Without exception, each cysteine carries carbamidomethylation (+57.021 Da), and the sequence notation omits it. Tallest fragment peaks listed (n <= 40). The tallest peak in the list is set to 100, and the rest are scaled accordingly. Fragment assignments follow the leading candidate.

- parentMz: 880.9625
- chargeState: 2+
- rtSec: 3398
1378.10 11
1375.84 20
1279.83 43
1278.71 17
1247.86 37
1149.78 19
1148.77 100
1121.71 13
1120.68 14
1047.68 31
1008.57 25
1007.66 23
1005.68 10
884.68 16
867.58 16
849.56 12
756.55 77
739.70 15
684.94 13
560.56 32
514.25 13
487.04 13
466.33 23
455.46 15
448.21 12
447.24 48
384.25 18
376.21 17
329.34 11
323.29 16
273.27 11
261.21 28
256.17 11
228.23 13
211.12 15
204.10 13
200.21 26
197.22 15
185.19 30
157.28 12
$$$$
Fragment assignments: 261.21 is y2 +NK | 376.21 is y3 +D | 447.24 is y4 +A | 560.56 is y5 +I | 756.55 is y7 +PV | 884.68 is y8 +Q | 1047.68 is y9 +Y | 1148.77 is y10 +T | 1247.86 is y11 +V | 1375.84 is y12 +Q | 228.23 is b2 +IN | 514.25 is b5 +GTQ | 1005.68 is b9 | 867.58 is y8-NH3 | 211.12 is b2-NH3 | 200.21 is a2 | 849.56 is a8 | 448.21 is y4 isotope | 1149.78 is y10 isotope
Proposed peptide: INGTQVTYQPVIADNK - 99%
PTMs: none
Formula: C77H125N21O26
Theoretical neutral mass: 1759.9105 Da
Mass error: -0.0 ppm
Bonds covered: 11 of 15
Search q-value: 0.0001
Order not fixed by the main ion series: I1-N2, G3-T4, P10-V11, N15-K16

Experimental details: Digested with trypsin. Fragmentation type: HCD. Fragment m/z values are accurate only to about 0.5.